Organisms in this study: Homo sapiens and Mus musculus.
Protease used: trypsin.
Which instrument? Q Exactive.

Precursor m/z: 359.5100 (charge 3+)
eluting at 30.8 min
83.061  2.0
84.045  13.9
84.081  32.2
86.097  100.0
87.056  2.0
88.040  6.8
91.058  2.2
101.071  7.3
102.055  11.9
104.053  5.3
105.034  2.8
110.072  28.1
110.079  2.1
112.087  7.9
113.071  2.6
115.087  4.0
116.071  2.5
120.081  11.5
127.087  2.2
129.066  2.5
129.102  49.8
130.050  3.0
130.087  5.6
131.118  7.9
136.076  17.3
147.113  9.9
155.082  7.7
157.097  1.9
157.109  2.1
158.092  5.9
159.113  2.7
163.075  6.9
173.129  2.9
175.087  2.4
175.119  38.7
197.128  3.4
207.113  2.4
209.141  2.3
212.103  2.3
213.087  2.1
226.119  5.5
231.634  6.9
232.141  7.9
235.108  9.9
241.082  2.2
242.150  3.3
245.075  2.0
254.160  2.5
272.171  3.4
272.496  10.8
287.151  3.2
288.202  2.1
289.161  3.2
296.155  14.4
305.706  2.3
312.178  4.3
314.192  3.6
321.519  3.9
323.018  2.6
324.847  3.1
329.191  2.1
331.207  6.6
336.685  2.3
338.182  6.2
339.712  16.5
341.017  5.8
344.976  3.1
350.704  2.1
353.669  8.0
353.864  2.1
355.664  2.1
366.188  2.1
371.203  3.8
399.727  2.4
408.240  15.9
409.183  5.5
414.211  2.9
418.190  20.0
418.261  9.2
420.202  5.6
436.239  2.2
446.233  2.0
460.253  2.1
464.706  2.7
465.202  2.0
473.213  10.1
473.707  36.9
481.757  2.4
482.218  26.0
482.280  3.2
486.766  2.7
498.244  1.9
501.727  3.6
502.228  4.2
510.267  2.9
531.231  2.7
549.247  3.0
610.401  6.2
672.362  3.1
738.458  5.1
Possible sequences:
#1 LQEDEMRR, 99%
PTMs: none; Elemental formula: C42H73N15O16S; Calculated mass: 1075.5080 Da; Matched intensity: 44%; Precursor neutral mass: 1075.508 Da; Residues the ladder does not order: M6-R7
Marked peaks:
mz,ion
84.045,E-H2O immonium
86.097,L/I immonium
88.040,D immonium
101.071,Q immonium
102.055,E immonium
104.053,M immonium
112.087,R-NH3 immonium
157.109,y1-H2O
158.092,y1-NH3
175.119,y1
231.634,y3(2+)
242.150,b2
287.151,y4-H2O(2+)
296.155,y4(2+)
314.192,y2-NH3
353.669,y5(2+)
409.183,y6-H2O(2+)
418.190,y6(2+)
473.213,y7-H2O(2+)
473.707,y7-NH3(2+)
482.218,y7(2+)